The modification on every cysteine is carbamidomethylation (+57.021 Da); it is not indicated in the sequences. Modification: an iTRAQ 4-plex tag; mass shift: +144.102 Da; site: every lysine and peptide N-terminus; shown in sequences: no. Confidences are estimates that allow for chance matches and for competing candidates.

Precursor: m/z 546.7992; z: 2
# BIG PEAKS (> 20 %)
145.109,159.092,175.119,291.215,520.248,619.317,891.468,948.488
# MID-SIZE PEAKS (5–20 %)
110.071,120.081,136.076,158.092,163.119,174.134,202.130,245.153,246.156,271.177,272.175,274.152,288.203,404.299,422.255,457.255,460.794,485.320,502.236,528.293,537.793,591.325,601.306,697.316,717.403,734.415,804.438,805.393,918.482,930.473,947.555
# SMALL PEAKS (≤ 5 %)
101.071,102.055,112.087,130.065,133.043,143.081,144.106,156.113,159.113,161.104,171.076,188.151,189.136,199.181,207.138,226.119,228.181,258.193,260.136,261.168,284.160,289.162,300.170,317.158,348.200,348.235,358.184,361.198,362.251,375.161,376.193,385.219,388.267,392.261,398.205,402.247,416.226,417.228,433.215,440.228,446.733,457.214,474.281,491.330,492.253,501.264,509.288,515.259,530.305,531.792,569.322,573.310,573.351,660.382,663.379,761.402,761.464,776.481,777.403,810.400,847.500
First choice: GSSGSVWLR (0.99)
PTMs: only the fixed ones | Formula: C45[13C]3H77N14[15N]O14 | Precursor mass error: -0.6 ppm | Organism: Mus musculus | Order not shown by the fragments: none
Annotation: 175.119 [y1], 619.317 [b6], 159.092 [Imm-W], 891.468 [y8], 145.109 [tag ion], 520.248 [b5], 601.306 [b6-H2O], 158.092 [y1-NH3], 537.793 [precursor-H2O²⁺], 202.130 [b1], 502.236 [b5-H2O], 717.403 [y6], 804.438 [y7], 805.393 [b7], 457.255 [y3-NH3], 174.134 [a1], 271.177 [y2-NH3], 288.203 [y2], 591.325 [a6], 918.482 [b8], 433.215 [b4], 261.168 [a2], 474.281 [y3], 112.087 [Imm-R-NH3], 289.162 [b2], 492.253 [a5], 660.382 [y5], 376.193 [b3], 358.184 [b3-H2O], 777.403 [a7], 573.351 [y4], 348.200 [a3]

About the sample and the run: The sample material stems from Mus musculus. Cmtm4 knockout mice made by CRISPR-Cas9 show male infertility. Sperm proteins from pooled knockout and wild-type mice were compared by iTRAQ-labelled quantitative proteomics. Sample details: material: sperm; itraq mix: Cmtm4 knockout and wild type. Protease: trypsin. Measurements were performed with Q Exactive as the instrument.